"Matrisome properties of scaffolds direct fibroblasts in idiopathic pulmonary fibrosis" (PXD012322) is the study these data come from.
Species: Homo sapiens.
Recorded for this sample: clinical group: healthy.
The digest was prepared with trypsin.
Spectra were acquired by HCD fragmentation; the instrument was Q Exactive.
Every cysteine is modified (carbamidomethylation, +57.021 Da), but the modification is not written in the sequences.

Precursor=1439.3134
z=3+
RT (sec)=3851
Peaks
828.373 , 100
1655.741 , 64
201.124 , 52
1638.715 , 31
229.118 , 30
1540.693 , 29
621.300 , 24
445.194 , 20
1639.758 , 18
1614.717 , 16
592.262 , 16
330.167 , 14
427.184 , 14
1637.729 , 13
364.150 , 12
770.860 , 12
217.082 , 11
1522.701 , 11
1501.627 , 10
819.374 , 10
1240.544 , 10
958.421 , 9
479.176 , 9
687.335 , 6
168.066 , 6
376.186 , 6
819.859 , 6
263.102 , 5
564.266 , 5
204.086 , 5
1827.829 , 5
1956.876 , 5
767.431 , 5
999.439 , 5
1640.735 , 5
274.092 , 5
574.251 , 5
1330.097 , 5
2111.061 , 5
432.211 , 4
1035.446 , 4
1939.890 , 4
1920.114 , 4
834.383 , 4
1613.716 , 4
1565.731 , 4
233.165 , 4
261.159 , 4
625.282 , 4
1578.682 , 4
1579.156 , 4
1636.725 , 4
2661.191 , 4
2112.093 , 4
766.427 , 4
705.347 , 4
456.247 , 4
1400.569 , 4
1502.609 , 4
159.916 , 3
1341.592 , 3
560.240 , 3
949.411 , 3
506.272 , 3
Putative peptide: DLTDFLENVLTCHVCLDICNIDPSCGFGSWRPSFRD - strong
Molecular formula: C186H279N51O60S4
Precursor mass error: -1.1 ppm
Intensity explained: 67%
Protein: Collagen alpha-3(VI) chain (COL6A3, P12111)
Position in protein: 2573-2608
Protein's organism: Homo sapiens
Specificity: one end was not made by the enzyme
Fragment assignments: 621.300 = y5+, 1655.741 = y14+, 828.373 = y14++, 1578.682 = y26++, 229.118 = b2+, 330.167 = b3+, 445.194 = b4+, 592.262 = b5+, 705.347 = b6+, 834.383 = b7+, 2661.191 = b22+, 1637.729 = y14-H2O+, 1638.715 = y14-NH3+, 819.374 = y14-H2O++, 819.859 = y14-NH3++, 427.184 = b4-H2O+, 574.251 = b5-H2O+, 687.335 = b6-H2O+, 770.860 = b13-H2O++, 201.124 = a2+, 564.266 = a5+, 217.082 = internal TD, 233.165 = internal FL-CO, 261.159 = internal FL, 263.102 = internal DF, 364.150 = internal TDF, 376.186 = internal DFL, 456.247 = internal LENV